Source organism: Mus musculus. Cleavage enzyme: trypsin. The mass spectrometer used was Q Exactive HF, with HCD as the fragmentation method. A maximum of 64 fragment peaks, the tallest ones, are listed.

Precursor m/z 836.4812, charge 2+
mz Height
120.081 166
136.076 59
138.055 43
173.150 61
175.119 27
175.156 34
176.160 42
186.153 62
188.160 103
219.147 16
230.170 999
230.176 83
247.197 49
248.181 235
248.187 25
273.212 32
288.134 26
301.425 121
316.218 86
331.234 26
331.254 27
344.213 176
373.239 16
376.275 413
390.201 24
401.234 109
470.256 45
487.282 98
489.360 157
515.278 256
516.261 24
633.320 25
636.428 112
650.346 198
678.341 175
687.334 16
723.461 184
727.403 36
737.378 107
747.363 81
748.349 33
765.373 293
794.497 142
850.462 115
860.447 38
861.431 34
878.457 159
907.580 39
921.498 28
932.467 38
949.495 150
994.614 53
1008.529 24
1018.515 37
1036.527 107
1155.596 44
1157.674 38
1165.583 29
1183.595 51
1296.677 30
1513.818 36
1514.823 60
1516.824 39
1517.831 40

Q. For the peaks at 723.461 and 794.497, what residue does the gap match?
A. The match is alanine (A): gap 71.036, residue mass 71.037.

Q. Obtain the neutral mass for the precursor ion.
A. 1670.948 Da; that is (m/z − 1.00728) times 2.

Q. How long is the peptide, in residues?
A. The peptide has 11 residues.

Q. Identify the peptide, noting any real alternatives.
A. (+229.16)-NGNYSLASFLK(+229.16)
Estimated confidence: confident, 99%

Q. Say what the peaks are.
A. 376.275 (y1) | 489.360 (y2) | 636.428 (y3) | 723.461 (y4) | 794.497 (y5) | 907.580 (y6) | 994.614 (y7) | 1157.674 (y8) | 344.213 (b1) | 401.234 (b2) | 515.278 (b3) | 678.341 (b4) | 765.373 (b5) | 878.457 (b6) | 949.495 (b7) | 1036.527 (b8) | 1183.595 (b9) | 1296.677 (b10) | 747.363 (b5-18) | 748.349 (b5-17) | 860.447 (b6-18) | 861.431 (b6-17) | 932.467 (b7-17) | 1018.515 (b8-18) | 1165.583 (b9-18) | 316.218 (a1) | 373.239 (a2) | 487.282 (a3) | 650.346 (a4) | 737.378 (a5) | 850.462 (a6) | 921.498 (a7) | 1008.529 (a8) | 1155.596 (a9) | 120.081 (F immonium) | 136.076 (Y immonium) | 230.170 (cleaved tag)

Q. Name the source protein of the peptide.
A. Dedicator of cytokinesis protein 11 (Dock11, A2AF47), residues 1022 to 1032.

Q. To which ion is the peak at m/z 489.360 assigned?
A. m/z 489.360, ion y2, the last 2 residues (LK), charge 1+.

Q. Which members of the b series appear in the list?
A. b1, b2, b3, b4, b5, b6, b7, b8, b9 and b10.